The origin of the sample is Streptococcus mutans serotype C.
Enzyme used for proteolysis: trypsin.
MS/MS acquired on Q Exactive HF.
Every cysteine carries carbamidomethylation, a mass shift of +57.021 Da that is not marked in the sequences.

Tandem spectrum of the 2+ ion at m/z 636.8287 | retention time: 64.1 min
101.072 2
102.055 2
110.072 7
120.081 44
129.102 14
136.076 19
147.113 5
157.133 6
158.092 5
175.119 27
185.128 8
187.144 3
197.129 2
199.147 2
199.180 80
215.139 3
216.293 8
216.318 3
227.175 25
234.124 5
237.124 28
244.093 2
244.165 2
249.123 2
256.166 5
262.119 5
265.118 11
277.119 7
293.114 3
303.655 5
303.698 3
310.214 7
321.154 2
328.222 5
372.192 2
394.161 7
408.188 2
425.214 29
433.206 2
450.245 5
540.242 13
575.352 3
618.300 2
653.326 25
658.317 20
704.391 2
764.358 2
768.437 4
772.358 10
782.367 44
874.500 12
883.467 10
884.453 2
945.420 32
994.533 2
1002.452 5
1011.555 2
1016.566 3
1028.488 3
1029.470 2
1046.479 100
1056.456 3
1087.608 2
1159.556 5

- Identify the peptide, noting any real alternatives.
  LITYELDSYR
Estimated confidence: very high

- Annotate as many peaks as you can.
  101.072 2 ?
102.055 2 immonium E
110.072 7 ?
120.081 44 ?
129.102 14 ?
136.076 19 immonium Y
147.113 5 ?
157.133 6 ?
158.092 5 y1-NH3
175.119 27 y1
185.128 8 ?
187.144 3 int(IT-CO)
197.129 2 int(IT-H2O)
199.147 2 ?
199.180 80 a2
215.139 3 int(IT)
216.293 8 ?
216.318 3 ?
227.175 25 b2
234.124 5 ?
237.124 28 int(TY-CO)
244.093 2 ?
244.165 2 ?
249.123 2 ?
256.166 5 ?
262.119 5 ?
265.118 11 int(TY)
277.119 7 ?
293.114 3 int(YE)
303.655 5 ?
303.698 3 ?
310.214 7 b3-H2O
321.154 2 y2-NH3
328.222 5 b3
372.192 2 ?
394.161 7 int(TYE)
408.188 2 y3-NH3
425.214 29 y3
433.206 2 ?
450.245 5 ?
540.242 13 y4
575.352 3 ?
618.300 2 ?
653.326 25 y5
658.317 20 ?
704.391 2 ?
764.358 2 y6-H2O
768.437 4 ?
772.358 10 ?
782.367 44 y6
874.500 12 ?
883.467 10 ?
884.453 2 ?
945.420 32 ?
994.533 2 ?
1002.452 5 ?
1011.555 2 ?
1016.566 3 ?
1028.488 3 ?
1029.470 2 ?
1046.479 100 y8
1056.456 3 ?
1087.608 2 ?
1159.556 5 y9

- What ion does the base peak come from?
  The identity of the m/z 1046.479 peak is y8: the last 8 residues (TYELDSYR), charge 1+.

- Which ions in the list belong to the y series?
  y1, y3, y4, y5, y6, y8 and y9.